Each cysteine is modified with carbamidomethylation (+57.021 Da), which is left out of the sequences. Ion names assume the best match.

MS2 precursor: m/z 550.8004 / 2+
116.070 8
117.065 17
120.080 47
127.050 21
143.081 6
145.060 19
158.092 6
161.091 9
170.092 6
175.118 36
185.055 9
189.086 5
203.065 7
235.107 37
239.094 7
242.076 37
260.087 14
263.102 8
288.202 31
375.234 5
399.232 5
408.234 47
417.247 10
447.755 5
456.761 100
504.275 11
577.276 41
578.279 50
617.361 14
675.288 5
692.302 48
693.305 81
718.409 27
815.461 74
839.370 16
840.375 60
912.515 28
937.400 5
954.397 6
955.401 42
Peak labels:
ion	m/z
y1-17	158.092
a2	161.091
y1	175.118
b2	189.086
y3	375.234
y7-18(2+)	399.232
y7(2+)	408.234
y8-18(2+)	447.755
y8(2+)	456.761
y4	504.275
y5	617.361
y6	718.409
y7	815.461
y8	912.515
Candidate peptides:
#1 STPPTLETVR (firm)
Modifications: none | Elemental formula: C47H81N13O17 | Error: -1.0 ppm | Intensity explained: 37% | Backbone bonds with an ion: 7 of 9 | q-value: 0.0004 | Species: Homo sapiens | Precursor neutral mass: 1099.586 Da

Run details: The sample was obtained from Homo sapiens. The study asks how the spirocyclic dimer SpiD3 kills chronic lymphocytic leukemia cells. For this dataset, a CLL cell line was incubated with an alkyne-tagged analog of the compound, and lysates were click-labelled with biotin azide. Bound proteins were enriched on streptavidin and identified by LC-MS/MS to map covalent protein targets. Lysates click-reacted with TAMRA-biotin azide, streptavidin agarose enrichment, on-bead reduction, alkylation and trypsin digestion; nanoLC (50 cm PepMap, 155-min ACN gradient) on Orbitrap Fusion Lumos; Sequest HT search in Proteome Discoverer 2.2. Recorded for this sample: strain: OSU-CLL; material: cells; treatment: alkyne-tagged analog 19; time: 2 h; extract: click-chemistry biotin azide streptavidin pull-down, tryptic digest. Proteolysis: trypsin. Spectra from Orbitrap Fusion Lumos, fragmentation method HCD.